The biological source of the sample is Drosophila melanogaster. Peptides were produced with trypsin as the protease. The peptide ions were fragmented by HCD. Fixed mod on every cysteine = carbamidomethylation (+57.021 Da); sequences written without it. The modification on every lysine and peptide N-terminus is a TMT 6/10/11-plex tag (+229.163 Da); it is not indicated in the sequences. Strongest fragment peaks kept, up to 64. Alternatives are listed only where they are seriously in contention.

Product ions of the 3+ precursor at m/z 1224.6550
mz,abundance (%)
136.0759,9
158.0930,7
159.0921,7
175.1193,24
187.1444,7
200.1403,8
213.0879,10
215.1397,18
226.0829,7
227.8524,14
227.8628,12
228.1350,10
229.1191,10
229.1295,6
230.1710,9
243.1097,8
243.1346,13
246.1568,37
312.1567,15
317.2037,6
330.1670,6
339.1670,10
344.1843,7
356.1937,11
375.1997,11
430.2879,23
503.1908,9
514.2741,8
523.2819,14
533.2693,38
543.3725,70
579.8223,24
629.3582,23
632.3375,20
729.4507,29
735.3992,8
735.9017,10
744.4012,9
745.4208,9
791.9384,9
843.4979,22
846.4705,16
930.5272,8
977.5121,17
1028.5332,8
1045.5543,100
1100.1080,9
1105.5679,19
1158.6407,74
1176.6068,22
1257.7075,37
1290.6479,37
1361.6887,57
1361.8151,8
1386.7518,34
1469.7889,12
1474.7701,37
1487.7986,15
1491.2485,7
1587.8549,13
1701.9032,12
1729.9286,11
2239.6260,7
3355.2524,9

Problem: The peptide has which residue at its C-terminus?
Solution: Arginine, symbol R.

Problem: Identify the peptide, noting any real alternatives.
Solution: SLIWNSDLVETLELQNLLANAQMTIVSAEAR [very high]

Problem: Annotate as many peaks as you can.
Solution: 1045.5543: b7+; 1158.6407: b8+; 543.3725: b3+; 1361.6887: y13+; 533.2693: y5+; 1290.6479: y12+; 1474.7701: y14+; 246.1568: y2+; 1257.7075: b9+; 1386.7518: b10+; 729.4507: b4+; 175.1193: y1+; 430.2879: b2+; 1176.6068: y11+; 843.4979: b5+; 632.3375: y6+; 1105.5679: y10+; 215.1397: internal TL; 977.5121: y9+; 846.4705: y8+; 312.1567: internal VET-H2O; 1487.7986: b11+; 1587.8549: y15+; 243.1346: internal LE; 1701.9032: y16+; 1469.7889: b11-H2O+; 375.1997: y3+; 1729.9286: b13+; 356.1937: internal LQN; 228.1350: internal NL; 229.1191: internal DL; 230.1710: intact tag; 503.1908: internal WNSD; 745.4208: y7+; 200.1403: internal NL-CO; 930.5272: b6+; 243.1097: internal QN; 1028.5332: b7-NH3+; 159.0921: immonium W; 187.1444: internal TL-CO; 344.1843: internal ETL; 158.0930: y1-NH3+; 330.1670: internal VET; 317.2037: b1+; 229.1295: y2-NH3+

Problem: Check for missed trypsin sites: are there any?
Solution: None present.

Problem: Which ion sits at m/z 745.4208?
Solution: Assignment for m/z 745.4208: y7+, i.e. the last 7 residues (IVSAEAR), charge 1+.

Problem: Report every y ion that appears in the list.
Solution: y1, y2, y3, y5, y6, y7, y8, y9, y10, y11, y12, y13, y14, y15 and y16.

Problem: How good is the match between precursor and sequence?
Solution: m/z calculated: 1224.6554. Resulting error: -0.3 ppm.